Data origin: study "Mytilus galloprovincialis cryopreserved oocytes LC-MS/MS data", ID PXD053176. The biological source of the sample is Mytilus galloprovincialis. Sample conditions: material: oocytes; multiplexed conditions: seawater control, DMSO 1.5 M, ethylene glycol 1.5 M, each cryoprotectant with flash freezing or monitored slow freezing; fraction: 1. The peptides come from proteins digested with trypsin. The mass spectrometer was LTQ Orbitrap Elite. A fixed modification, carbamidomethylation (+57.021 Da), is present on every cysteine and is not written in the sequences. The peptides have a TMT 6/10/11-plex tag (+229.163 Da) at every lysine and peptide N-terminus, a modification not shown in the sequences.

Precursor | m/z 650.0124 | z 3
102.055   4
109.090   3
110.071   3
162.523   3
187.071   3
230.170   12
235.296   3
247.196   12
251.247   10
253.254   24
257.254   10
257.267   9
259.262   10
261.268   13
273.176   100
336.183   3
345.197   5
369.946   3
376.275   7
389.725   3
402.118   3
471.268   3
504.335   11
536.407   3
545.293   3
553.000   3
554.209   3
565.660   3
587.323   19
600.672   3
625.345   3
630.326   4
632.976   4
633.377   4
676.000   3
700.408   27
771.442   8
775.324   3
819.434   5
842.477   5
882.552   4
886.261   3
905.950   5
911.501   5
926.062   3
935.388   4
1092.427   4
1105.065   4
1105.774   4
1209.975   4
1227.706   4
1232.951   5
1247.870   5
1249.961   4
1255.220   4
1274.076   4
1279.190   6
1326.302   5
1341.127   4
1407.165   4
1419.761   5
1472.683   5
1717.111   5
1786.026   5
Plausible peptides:
  DLELAASEAGEEGAK [confident, 99%]
Chemical formula: C77[13C]8H140N18[15N]2O31; Monoisotopic mass: 1947.0202 Da; Share of listed intensity explained: 24%; Cleavages seen: 9 of 14; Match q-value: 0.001; Source protein: Dynein heavy chain, axonemal (MGAL_10B085544, A0A8B6FT09); Position in protein: 1089-1103; Observed mass: 1947.015 Da; Order not fixed by the main ion series: L2-E3, S7-A9, G10-E11, G13-A14
Fragment annotation: 376.275 y1 | 504.335 y3 | 633.377 y4 | 819.434 y6 | 345.197 b1 | 587.323 b3 | 700.408 b4 | 771.442 b5 | 842.477 b6 | 911.501 b7-H2O | 102.055 Imm-E | 230.170 tag ion